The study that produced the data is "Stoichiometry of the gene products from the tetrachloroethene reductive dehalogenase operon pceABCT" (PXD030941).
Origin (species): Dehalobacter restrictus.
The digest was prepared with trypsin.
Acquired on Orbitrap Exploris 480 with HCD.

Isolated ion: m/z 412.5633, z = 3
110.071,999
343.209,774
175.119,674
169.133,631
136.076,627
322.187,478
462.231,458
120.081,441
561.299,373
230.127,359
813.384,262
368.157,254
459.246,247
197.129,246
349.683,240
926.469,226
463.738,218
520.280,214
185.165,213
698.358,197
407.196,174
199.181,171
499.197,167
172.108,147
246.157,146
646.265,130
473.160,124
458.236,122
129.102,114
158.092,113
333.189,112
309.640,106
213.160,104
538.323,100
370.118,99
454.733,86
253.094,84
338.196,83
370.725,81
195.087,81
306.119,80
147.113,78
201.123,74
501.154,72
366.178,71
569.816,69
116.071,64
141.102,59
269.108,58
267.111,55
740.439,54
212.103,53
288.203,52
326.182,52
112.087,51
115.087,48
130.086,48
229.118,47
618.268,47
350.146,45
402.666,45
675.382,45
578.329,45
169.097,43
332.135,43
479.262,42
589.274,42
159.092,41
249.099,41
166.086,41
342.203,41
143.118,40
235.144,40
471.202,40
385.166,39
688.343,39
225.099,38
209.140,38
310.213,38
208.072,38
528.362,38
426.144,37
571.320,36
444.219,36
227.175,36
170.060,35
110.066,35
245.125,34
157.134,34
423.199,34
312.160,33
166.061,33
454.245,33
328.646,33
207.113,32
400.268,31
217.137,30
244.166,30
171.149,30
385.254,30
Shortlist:
1) PVILDHVEASR	high, 99%
Elemental formula: C54H90N16O17 | Backbone bonds with an ion: 9 of 10 | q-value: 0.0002 | Organism: Dehalobacter restrictus | Measured neutral mass: 1234.668 Da | Residues whose order the peaks leave open: A9-S10
What each peak is: 175.119 is y1; 333.189 is y3; 462.231 is y4; 561.299 is y5; 698.358 is y6; 349.683 is y6^2; 813.384 is y7; 407.196 is y7^2; 926.469 is y8; 463.738 is y8^2; 520.280 is y9^2; 569.816 is y10^2; 197.129 is b2; 310.213 is b3; 538.323 is b5; 675.382 is b6; 338.196 is b6^2; 158.092 is y1-NH3; 245.125 is y2-NH3; 444.219 is y4-H2O; 454.733 is y8-H2O^2; 169.133 is a2; 185.165 is int VI-CO; 199.181 is int IL-CO; 201.123 is int LD-CO; 213.160 is int VI; 225.099 is int DH-CO; 227.175 is int IL; 229.118 is int LD; 253.094 is int DH; 342.203 is int ILD; 366.178 is int LDH; 479.262 is int ILDH; 110.071 is H immonium; 112.087 is R-NH3 immonium